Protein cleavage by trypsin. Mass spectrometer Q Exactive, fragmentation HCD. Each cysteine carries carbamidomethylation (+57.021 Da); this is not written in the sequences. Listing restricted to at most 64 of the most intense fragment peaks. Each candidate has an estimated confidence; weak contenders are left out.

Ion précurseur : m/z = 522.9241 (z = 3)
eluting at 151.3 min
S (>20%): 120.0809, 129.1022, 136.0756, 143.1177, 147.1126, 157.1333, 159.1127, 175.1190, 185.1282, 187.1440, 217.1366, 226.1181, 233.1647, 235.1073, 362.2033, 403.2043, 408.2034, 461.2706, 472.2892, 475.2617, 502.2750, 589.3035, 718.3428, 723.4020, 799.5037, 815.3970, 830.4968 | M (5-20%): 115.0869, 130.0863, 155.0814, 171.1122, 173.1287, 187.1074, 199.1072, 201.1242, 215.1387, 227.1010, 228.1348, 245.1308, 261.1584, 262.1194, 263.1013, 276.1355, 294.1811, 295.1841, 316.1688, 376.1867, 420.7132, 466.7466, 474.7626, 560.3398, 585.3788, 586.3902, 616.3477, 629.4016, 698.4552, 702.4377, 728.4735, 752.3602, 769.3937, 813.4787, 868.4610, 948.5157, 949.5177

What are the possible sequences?
IFDFQTPESVGGNR (very high)

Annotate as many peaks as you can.
120.0809 is F immonium; 175.1190 is y(1); 233.1647 is a(2); 261.1584 is b(2); 376.1867 is b(3); 403.2043 is y(4); 408.2034 is y(8)++; 502.2750 is y(5); 589.3035 is y(6); 718.3428 is y(7); 752.3602 is b(6); 815.3970 is y(8)
Probable second peptide in the scan: LAVGFGAPQYVVSQK, charge 3, m/z 521.96; its peaks: 147.1126 is y(1); 185.1282 is b(2); 362.2033 is y(3); 461.2706 is y(4); 560.3398 is y(5); 616.3477 is b(7); 723.4020 is y(6); 948.5157 is y(8)